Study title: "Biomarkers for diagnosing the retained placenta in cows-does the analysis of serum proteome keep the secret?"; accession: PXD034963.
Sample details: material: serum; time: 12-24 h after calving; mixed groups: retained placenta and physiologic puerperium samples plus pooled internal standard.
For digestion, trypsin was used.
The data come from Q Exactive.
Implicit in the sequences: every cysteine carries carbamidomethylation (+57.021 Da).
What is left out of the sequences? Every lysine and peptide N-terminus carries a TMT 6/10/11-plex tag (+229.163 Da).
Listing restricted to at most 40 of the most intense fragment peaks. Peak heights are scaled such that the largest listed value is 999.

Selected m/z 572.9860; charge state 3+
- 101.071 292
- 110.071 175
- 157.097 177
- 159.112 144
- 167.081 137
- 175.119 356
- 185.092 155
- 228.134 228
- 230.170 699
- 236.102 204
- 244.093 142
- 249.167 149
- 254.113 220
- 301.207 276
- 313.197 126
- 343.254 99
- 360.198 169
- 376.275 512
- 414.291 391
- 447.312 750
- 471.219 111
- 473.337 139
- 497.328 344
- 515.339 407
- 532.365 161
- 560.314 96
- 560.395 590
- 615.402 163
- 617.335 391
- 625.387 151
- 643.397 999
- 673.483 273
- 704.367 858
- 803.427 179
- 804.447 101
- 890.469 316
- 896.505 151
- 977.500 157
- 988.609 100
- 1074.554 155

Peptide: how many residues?
15 residues.

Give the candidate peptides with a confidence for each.
#1 ALTQPSSVSGSLGQR (firm, 99%)

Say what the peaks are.
101.071: immonium Q; 157.097: int PS-CO; 167.081: int PS-H2O; 175.119: y_1; 185.092: int PS; 230.170: cleaved tag; 301.207: b_1; 360.198: y_3; 414.291: b_2; 497.328: b_3-H2O; 515.339: b_3; 560.314: y_5; 615.402: a_4; 617.335: y_6; 625.387: b_4-H2O; 643.397: b_4; 704.367: y_7; 890.469: y_9; 896.505: b_7-H2O; 977.500: y_10; 1074.554: y_11

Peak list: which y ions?
y1, y3, y5, y6, y7, y9, y10 and y11.

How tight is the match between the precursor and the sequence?
The mass error is -0.4 ppm, as the calculated m/z is 572.9862.